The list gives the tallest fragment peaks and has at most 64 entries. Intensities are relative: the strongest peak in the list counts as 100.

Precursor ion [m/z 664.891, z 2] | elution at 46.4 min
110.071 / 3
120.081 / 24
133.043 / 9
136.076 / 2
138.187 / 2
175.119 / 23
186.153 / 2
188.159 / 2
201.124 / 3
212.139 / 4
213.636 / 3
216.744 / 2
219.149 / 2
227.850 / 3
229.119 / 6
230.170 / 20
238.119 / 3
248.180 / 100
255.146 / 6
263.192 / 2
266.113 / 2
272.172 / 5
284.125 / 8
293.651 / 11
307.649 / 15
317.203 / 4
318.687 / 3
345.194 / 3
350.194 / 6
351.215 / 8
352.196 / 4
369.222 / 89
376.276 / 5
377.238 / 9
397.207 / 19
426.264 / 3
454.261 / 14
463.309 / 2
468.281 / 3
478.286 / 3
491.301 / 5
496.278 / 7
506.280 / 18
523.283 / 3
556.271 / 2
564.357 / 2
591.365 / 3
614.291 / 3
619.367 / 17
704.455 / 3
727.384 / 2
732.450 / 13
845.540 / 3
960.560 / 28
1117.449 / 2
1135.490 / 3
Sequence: (+229.16)-FELLIDPPR (0.99)
Modified residues: a TMT 6/10/11-plex tag on the N-terminus; Matched intensity: 51%; Bond coverage: 8 of 8; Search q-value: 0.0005; From protein: C3 and PZP-like alpha-2-macroglobulin domain-containing protein 8 (CPAMD8, Q8IZJ3); Species: Homo sapiens; Measured neutral mass: 1327.767 Da; Order taken from the database: none
Peak labels:
120.081	Imm-F
175.119	y1
201.124	internal-ID-CO
229.119	internal-ID
230.170	cleaved tag
255.146	y2-NH3
272.172	y2
351.215	y3-H2O
352.196	y3-NH3
369.222	y3
377.238	b1
478.286	a2
506.280	b2
591.365	a3
619.367	b3
704.455	a4
732.450	b4
845.540	b5
960.560	b6

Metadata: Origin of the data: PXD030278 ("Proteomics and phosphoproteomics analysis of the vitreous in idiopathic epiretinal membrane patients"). organism=Homo sapiens. The sample: material: vitreous humor. The protein sample was treated with trypsin for digestion. Setup: Orbitrap Exploris 480, HCD.